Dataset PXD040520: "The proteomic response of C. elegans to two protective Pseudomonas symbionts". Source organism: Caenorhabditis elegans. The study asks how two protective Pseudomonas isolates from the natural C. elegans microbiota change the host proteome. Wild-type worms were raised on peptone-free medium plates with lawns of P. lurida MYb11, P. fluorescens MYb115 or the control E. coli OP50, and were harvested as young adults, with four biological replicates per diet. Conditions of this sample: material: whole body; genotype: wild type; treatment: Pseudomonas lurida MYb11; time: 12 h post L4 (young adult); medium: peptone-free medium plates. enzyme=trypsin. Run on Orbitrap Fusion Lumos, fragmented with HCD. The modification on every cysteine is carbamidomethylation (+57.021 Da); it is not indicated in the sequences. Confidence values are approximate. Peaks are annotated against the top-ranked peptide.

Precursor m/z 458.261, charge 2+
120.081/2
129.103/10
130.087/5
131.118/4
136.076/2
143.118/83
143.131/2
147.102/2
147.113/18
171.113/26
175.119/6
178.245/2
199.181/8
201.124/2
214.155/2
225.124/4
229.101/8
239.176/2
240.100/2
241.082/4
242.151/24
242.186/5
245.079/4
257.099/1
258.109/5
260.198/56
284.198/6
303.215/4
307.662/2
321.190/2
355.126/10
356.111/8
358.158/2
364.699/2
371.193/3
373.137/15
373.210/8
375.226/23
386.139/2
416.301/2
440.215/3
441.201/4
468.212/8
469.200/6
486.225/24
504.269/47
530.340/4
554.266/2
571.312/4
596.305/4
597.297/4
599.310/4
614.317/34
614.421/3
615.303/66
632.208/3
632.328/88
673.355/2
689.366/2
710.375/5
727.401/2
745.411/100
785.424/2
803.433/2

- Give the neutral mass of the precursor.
  From (m/z − 1.00728) × 2 we get 914.507 Da.

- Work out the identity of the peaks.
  {"y6": 745.411, "y5": 632.328, "a2": 143.118, "y5-17": 615.303, "y2": 260.198, "y4": 504.269, "y5-18": 614.317, "b2": 171.113, "IQ internal": 242.151, "y3": 375.226, "y1": 147.113, "QED internal": 373.137, "QED-18 internal": 355.126, "y1-18": 129.103, "y6^2+": 373.210, "b3": 284.198, "y1-17": 130.087, "y2-18": 242.186, "QE internal": 258.109, "ED internal": 245.079, "IQE internal": 371.193, "y5-18^2+": 307.662, "QE-18 internal": 240.100, "y6-18": 727.401, "y6-17^2+": 364.699, "IQ-28 internal": 214.155}

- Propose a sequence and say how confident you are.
  GLIQEDLK (secure)

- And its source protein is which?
  ATP synthase F(0) complex subunit B1, mitochondrial (asb-1, Q20053), residues 188 to 195 (not unique: other genes encoding it, 1).